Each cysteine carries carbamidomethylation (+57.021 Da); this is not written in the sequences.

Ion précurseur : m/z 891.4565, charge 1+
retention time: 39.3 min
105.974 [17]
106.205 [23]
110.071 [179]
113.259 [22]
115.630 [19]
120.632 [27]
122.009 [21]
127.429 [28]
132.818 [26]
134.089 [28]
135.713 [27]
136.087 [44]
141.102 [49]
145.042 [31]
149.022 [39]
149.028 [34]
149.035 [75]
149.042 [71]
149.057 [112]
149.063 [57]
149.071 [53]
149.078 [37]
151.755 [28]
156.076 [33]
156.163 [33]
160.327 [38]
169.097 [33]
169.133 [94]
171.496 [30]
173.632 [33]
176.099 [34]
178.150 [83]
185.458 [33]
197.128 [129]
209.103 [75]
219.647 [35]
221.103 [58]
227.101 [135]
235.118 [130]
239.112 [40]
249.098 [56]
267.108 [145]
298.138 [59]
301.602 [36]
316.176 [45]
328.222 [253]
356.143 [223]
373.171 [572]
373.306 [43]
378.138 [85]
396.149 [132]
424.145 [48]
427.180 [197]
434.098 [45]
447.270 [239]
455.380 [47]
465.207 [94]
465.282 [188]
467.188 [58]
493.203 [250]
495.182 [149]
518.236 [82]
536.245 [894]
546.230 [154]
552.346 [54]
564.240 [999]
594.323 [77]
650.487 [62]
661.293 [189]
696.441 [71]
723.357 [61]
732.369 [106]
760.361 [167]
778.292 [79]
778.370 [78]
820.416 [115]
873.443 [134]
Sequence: APEEHPVL [0.99]
Modified residues: none
Molecular formula: C40H62N10O13
Monoisotopic mass: 890.4498 Da
Error: -0.6 ppm
Matched intensity: 57%
Bond coverage: 7 of 7
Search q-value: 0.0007
Order taken from the database: none
Explained peaks: [(328.222, "y3"), (465.282, "y4"), (594.323, "y5"), (723.357, "y6"), (820.416, "y7"), (169.097, "b2"), (298.138, "b3"), (427.180, "b4"), (564.240, "b5"), (661.293, "b6"), (760.361, "b7"), (447.270, "y4-H2O"), (546.230, "b5-H2O"), (141.102, "a2"), (536.245, "a5"), (732.369, "a7"), (873.443, "prec-H2O"), (356.143, "int. PEE"), (378.138, "int. EEH-H2O"), (396.149, "int. EEH"), (493.203, "int. PEEH"), (110.071, "immonium H")]

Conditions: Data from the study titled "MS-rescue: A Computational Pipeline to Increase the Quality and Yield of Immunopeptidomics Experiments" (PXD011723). The sample comes from Homo sapiens. Sample details: strain: Jurkat; material: cells; health: T-cell acute lymphoblastic leukemia; treatment: lysis with sodium deoxycholate; dose: 0.25% (w/v); extract: HLA class I immunoprecipitation (W6/32); fraction: pooled even fractions. Measurement was carried out with no protease digestion. The instrument in this experiment was Orbitrap Fusion Lumos.